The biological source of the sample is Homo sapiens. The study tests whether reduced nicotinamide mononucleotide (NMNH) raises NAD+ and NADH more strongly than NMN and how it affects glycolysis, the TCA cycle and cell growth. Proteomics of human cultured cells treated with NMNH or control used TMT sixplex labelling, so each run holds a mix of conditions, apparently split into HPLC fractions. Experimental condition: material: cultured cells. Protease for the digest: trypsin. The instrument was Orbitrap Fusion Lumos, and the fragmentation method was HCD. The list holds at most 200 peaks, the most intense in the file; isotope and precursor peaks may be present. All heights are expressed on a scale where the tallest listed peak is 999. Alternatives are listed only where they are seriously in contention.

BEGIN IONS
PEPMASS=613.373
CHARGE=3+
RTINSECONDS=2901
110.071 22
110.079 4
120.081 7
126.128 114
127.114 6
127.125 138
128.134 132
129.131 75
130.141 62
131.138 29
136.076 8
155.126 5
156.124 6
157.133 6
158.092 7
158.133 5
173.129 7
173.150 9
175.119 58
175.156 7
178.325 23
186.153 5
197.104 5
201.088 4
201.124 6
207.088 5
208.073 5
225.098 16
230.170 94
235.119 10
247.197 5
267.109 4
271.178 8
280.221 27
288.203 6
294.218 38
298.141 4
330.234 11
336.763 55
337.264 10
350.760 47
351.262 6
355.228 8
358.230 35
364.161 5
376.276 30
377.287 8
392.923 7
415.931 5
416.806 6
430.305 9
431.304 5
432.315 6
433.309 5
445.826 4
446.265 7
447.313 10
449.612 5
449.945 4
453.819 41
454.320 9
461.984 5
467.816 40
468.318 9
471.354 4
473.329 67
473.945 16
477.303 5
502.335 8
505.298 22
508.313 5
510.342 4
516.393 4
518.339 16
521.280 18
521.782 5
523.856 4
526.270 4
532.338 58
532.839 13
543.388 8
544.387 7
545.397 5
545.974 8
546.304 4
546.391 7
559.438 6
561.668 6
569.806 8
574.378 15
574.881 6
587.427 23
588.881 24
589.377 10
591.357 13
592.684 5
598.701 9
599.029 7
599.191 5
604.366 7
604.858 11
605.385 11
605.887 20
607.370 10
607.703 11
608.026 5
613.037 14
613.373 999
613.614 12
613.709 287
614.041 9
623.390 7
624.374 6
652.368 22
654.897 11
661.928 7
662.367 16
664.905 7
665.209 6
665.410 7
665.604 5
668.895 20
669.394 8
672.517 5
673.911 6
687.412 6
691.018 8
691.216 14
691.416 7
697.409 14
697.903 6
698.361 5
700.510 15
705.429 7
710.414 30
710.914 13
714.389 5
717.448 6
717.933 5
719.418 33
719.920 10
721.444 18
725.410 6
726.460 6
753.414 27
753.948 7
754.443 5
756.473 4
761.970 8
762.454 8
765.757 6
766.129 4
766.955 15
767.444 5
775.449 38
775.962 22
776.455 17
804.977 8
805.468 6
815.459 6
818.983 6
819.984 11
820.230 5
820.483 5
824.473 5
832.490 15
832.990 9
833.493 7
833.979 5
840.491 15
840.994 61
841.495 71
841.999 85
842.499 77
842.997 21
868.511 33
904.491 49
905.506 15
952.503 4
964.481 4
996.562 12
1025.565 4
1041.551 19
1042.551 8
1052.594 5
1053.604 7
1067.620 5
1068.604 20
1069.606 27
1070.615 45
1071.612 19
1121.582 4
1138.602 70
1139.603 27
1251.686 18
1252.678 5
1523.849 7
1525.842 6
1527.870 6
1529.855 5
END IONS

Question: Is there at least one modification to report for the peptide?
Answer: Yes, the following: a TMT 6/10/11-plex tag on the N-terminus, a TMT 6/10/11-plex tag on K1 and carbamidomethylation on C7.

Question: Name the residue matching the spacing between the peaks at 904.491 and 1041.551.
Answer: The separation is 137.060, consistent with histidine (H) at residue mass 137.059.

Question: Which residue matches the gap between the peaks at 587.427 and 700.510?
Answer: Between the peaks lies a gap of 113.083, matching leucine or isoleucine (L/I), for which the residue mass is 113.084.

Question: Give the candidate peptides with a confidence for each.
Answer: [TMT6plex]-K[TMT6plex]LPHELC[Carbamidomethyl]TLIR
Estimated probability: 0.99
Competing matches: n/a

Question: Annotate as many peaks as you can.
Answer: 110.07: immonium H, 126.13: tag reporter, 127.13: tag reporter, 128.13: tag reporter, 129.13: tag reporter, 130.14: tag reporter, 131.14: tag reporter, 158.09: y1-NH3, 175.12: y1, 230.17: intact tag, 271.18: y2-NH3, 288.20: y2, 294.22: b1++, 350.76: b2++, 351.26: b2++ isotope, 364.16: internal PHE, 467.82: b4++, 468.32: b4++ isotope, 502.34: y4, 521.28: y8++, 521.78: y8++ isotope, 532.34: b5++, 532.84: b5++ isotope, 559.44: a1, 569.81: y9++, 587.43: b1, 588.88: b6++, 607.37: precursor-H2O+++, 607.70: precursor-H2O+++ isotope, 613.37: precursor+++, 613.71: precursor+++ isotope, 614.04: precursor+++ 2nd isotope, 662.37: y5, 668.90: b7++, 669.39: b7++ isotope, 672.52: a2, 700.51: b2, 710.41: b8-H2O++, 710.91: b8-H2O++ isotope, 719.42: b8++, 719.92: b8++ isotope, 766.96: b9-H2O++, 767.44: b9-NH3++, 775.45: y6, 775.96: b9++, 776.46: y6 isotope, 904.49: y7, 1041.55: y8, 1042.55: y8 isotope, 1121.58: y9-NH3, 1138.60: y9, 1139.60: y9 isotope, 1251.69: y10

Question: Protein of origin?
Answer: Mitochondrial-processing peptidase subunit alpha (PMPCA, Q10713), residues 460 to 470.

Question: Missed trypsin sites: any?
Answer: Yes; the enzyme missed 1, after K1.